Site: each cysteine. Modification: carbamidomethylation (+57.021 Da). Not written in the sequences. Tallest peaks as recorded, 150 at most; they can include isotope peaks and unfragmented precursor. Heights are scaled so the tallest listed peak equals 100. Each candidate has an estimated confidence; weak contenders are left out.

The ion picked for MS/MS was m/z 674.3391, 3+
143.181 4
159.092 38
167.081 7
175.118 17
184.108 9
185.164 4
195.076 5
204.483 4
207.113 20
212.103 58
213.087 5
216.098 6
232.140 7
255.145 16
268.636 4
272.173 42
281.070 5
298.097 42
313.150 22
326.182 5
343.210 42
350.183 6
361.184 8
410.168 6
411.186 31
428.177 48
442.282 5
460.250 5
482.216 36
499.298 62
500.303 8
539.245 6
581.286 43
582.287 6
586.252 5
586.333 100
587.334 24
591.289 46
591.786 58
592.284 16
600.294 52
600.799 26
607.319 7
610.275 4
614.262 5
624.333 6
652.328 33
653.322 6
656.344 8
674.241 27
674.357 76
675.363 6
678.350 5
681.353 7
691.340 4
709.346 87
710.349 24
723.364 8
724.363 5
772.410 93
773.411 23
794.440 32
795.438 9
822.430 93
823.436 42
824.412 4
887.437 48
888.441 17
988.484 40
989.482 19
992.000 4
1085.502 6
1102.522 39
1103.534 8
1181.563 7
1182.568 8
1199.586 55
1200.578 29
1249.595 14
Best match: CHLAVAGLPNTDWSGVAPR
Confidence: 0.99
Modified residues: only the fixed ones
Precursor error: +0.3 ppm
Matched intensity: 85%
Bonds covered: 17 of 18
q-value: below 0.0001
From protein: ATP phosphoribosyltransferase (hisG, O34520)
Protein positions: 95-113
Measured neutral mass: 2019.995 Da
Residues the ladder does not order: C1-H2
Fragment matches: 159.092 is imm W | 175.118 is y1+ | 184.108 is internal-PN-CO | 212.103 is internal-PN | 216.098 is internal-NT | 255.145 is y2-NH3+ | 272.173 is y2+ | 298.097 is b2+ | 313.150 is internal-PNT | 326.182 is y3-NH3+ | 343.210 is y3+ | 411.186 is b3+ | 428.177 is internal-PNTD | 442.282 is y4+ | 460.250 is b9++ | 482.216 is b4+ | 499.298 is y5+ | 500.303 is y5+ iso1 | 581.286 is b5+ | 582.287 is b5+ iso1 | 586.333 is y6+ | 587.334 is y6+ iso1 | 591.289 is y11-H2O++ | 591.786 is y11-NH3++ | 592.284 is y11-NH3++ iso1 | 600.294 is y11++ | 600.799 is y11++ iso1 | 614.262 is internal-PNTDW | 624.333 is a6+ | 652.328 is b6+ | 681.353 is a7+ | 691.340 is b7-H2O+ | 709.346 is b7+ | 710.349 is b7+ iso1 | 772.410 is y7+ | 773.411 is y7+ iso1 | 794.440 is a8+ | 795.438 is a8+ iso1 | 822.430 is b8+ | 823.436 is b8+ iso1 | 887.437 is y8+ | 888.441 is y8+ iso1 | 988.484 is y9+ | 989.482 is y9+ iso1 | 1085.502 is y10-NH3+ | 1102.522 is y10+ | 1103.534 is y10+ iso1 | 1181.563 is y11-H2O+ | 1182.568 is y11-NH3+ | 1199.586 is y11+ | 1249.595 is b12+

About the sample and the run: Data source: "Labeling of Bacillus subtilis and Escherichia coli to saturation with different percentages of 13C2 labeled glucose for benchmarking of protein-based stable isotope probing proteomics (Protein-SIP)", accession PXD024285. Species in the dataset: Escherichia coli and Bacillus subtilis subsp. subtilis 6051-HGW. Recorded for this sample: strain: ATCC 6051; material: cells; medium: Bacillus minimal medium with glucose; treatment: glucose-2-13C labeling; dose: 0% 13C2 glucose (natural abundance). Cleavage enzyme: trypsin. Instrument: Q Exactive Plus, HCD.